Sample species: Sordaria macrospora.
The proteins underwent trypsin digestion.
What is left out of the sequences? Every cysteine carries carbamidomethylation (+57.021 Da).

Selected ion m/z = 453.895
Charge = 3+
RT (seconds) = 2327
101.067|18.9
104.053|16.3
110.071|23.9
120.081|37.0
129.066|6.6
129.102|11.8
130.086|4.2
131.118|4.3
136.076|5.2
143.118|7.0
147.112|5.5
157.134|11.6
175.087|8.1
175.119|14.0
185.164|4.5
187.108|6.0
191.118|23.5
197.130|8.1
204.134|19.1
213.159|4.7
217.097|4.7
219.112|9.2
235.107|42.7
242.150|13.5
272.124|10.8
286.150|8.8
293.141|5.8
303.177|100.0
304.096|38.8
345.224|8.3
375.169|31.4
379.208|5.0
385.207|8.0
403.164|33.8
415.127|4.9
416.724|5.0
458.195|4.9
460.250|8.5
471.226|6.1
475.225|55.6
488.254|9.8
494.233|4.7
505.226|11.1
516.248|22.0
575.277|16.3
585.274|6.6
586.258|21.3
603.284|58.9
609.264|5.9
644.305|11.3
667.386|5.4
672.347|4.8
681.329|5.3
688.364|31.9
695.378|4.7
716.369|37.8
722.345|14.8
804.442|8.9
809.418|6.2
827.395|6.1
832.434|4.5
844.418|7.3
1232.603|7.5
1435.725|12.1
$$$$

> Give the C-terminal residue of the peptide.
The residue is arginine (R).

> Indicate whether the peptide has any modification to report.
The answer is no.

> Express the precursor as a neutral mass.
Taking the proton mass 1.00728 off the m/z and then multiplying by 3 gives 1358.663 Da.

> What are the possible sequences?
MGDVIQLQGDQR
P(correct): 99%

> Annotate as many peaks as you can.
303.18 (y2), 603.28 (y5), 475.23 (y4), 304.10 (b3), 716.37 (y6), 403.16 (b4), 375.17 (a4), 516.25 (b5), 586.26 (y5-NH3), 104.05 (immonium M), 175.12 (y1), 242.15 (int. IQ), 644.31 (b6), 272.12 (int. GDV), 488.25 (a5), 286.15 (y2-NH3), 385.21 (int. GDVI), 585.27 (y5-H2O), 827.40 (y7-NH3), 293.14 (y5-H2O^2), 458.20 (y4-NH3), 213.16 (int. VI), 185.16 (int. VI-CO)

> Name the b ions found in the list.
b3, b4, b5 and b6.

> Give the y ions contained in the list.
y1, y2, y4, y5 and y6.

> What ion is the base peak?
The ion y2 gives the peak at m/z 303.177; it corresponds to the last 2 residues (QR), charge 1+.

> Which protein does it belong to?
SUI1 domain-containing protein (SMACR_05425, A0A8S8ZEB6), residues 190 to 201.